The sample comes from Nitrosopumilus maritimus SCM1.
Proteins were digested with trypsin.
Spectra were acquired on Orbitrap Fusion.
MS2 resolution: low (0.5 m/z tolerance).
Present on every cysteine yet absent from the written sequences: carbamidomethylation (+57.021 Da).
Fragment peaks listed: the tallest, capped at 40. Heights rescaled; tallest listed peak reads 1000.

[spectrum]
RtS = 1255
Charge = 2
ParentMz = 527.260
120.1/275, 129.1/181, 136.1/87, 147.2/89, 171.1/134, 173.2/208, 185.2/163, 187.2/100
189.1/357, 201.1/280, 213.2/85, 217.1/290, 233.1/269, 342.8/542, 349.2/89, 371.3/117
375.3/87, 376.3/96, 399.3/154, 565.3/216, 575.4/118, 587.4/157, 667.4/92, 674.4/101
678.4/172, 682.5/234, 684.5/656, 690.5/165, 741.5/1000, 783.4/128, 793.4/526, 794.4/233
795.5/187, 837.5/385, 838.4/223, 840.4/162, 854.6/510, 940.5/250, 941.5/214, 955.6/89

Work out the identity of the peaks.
[(147.2, "y1"), (349.2, "y3"), (565.3, "y5"), (678.4, "y6"), (793.4, "y7"), (940.5, "y8"), (376.3, "b3"), (129.1, "y1-H2O"), (233.1, "a2"), (120.1, "immonium F"), (794.4, "y7+i")]

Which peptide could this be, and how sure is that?
IFDITDSDK, 0.99